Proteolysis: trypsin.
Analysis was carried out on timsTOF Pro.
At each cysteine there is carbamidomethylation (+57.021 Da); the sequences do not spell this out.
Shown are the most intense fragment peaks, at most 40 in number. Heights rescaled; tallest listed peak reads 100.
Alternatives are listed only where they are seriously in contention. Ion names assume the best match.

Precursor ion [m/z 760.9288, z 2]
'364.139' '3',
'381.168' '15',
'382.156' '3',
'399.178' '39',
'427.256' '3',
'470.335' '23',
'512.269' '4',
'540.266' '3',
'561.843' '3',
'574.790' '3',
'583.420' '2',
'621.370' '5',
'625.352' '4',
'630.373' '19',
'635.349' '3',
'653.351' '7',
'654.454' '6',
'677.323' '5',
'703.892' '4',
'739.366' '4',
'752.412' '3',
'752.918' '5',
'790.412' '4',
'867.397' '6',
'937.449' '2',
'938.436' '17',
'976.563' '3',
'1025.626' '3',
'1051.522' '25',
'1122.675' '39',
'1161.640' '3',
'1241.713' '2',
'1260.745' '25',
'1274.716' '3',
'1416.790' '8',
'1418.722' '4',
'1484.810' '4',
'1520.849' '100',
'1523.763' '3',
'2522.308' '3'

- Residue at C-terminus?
  Lysine, written K.

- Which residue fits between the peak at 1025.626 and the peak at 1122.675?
  Gap of 97.049 observed, consistent with residue mass 97.053 for proline (P).

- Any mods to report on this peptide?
  No, none.

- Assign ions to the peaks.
  - 470.34: y4
- 583.42: y5 +L
- 654.45: y6 +A
- 1025.63: y9 +ELE
- 1122.68: y10 +P
- 561.84: y10++
- 630.37: y11++ +H
- 399.18: b3 +NFH
- 867.40: b7
- 938.44: b8 +A
- 1051.52: b9 +L
- 574.79: b10++ +P
- 621.37: y11-H2O++
- 381.17: b3-H2O
- 382.16: b3-NH3
- 752.41: precursor-NH3++
- 1520.85: precursor
- 427.26: internal LEAL
- 540.27: internal PELEA
- 653.35: internal PELEAL
- 752.92: precursor-NH3++ isotope

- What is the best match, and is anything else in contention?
  NFHPELEALPLLK, probability 99%

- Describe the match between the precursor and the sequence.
  The mass error is +2.1 ppm, as the calculated m/z is 760.9272.

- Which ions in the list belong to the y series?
  y4, y5, y6, y9, y10 and y11.

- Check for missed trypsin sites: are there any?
  No missed sites.

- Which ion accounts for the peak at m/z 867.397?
  m/z 867.397 is b7: the first 7 residues (NFHPELE), charge 1+.